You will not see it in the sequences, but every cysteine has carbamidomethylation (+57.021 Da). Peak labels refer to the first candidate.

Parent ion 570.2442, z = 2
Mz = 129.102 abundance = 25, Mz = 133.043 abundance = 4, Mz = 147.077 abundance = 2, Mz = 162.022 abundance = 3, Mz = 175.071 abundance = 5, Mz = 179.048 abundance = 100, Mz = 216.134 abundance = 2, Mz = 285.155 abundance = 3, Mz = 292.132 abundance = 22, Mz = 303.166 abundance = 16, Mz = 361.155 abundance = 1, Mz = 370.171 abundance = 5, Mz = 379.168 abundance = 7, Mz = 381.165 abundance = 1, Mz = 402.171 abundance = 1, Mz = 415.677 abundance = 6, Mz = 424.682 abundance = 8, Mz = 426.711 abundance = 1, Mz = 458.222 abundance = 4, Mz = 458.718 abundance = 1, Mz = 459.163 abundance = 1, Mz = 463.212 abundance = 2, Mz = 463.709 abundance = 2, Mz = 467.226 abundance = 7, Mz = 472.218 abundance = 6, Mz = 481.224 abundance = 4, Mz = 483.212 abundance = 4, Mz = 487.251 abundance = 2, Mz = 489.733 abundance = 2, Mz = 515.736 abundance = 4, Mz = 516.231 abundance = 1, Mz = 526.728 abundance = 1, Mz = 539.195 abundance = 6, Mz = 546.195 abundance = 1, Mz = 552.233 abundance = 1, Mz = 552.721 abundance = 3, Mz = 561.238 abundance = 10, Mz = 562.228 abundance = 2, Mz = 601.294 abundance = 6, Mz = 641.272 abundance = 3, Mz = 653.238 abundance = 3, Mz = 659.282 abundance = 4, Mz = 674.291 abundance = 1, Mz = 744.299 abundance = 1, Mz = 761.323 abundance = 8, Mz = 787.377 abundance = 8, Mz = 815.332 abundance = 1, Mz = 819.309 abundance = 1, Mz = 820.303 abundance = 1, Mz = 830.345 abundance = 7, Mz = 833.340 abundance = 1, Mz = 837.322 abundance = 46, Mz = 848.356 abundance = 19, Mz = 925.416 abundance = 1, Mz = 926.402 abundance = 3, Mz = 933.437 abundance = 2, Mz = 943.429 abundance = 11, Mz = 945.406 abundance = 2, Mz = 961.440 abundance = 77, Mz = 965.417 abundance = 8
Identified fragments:
179.048	y1
292.132	y2
379.168	y3
539.195	y4
653.238	y5
837.322	y7
965.417	y8
483.212	y8²⁺
526.728	y9²⁺
175.071	b2
303.166	b3
487.251	b5
601.294	b6
761.323	b7
381.165	b7²⁺
848.356	b8
424.682	b8²⁺
961.440	b9
481.224	b9²⁺
361.155	y3-H2O
819.309	y7-H2O
820.303	y7-NH3
285.155	b3-H2O
744.299	b7-NH3
830.345	b8-H2O
415.677	b8-H2O²⁺
943.429	b9-H2O
472.218	b9-H2O²⁺
147.077	a2
561.238	precursor-H2O²⁺
216.134	SK internal
459.163	PSNC internal
546.195	PSNCS internal
659.282	PSNCSL internal
133.043	C(cam) immonium
Peptide: SSKPSNCSLC
Match confidence: 0.99
Modifications: only the fixed ones | Monoisotopic mass: 1138.4747 Da | Mass error: -0.7 ppm | Explained intensity: 82% | Neutral mass: 1138.474 Da

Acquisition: Sample details: run type: standard. Precursors were fragmented using HCD. No biological sample was used; the peptides were synthesised.